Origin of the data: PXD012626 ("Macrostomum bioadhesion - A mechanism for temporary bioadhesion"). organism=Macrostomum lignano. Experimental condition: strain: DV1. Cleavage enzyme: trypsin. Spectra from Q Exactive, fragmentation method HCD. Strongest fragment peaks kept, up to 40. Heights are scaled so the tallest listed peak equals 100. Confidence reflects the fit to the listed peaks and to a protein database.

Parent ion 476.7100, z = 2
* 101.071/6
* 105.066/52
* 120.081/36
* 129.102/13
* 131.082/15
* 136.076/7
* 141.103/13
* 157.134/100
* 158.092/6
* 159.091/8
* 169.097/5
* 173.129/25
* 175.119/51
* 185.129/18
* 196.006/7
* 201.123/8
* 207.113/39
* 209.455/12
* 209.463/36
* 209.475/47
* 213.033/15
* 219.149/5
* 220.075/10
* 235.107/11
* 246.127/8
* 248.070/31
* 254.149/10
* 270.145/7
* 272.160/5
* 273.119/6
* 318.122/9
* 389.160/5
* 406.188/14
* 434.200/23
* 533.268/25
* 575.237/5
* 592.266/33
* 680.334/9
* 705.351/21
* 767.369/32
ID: SC[Carbamidomethyl]IWAC[Carbamidomethyl]R
Reliability: 0.98
Alternative assignments: -
Mods: carbamidomethylation on C2 and carbamidomethylation on C6 | Molecular formula: C39H61N13O11S2 | Calculated monoisotopic mass: 951.4055 Da | Precursor mass error: -0.0 ppm | Intensity explained: 24% | Precursor neutral mass: 951.405 Da | Residues whose order the peaks leave open: S1-C2, A5-C6
Annotation: 175.119 = y1; 592.266 = y4; 248.070 = b2; 705.351 = y5; 406.188 = y3; 220.075 = a2; 318.122 = y2-NH3; 159.091 = imm. W; 158.092 = y1-NH3; 389.160 = y3-NH3; 575.237 = y4-NH3
Further peaks fit a co-eluting peptide: AISFVGSDR/2 at m/z 476.25, with 185.129 = b2; 272.160 = b3; 434.200 = y4; 533.268 = y5; 680.334 = y6; 767.369 = y7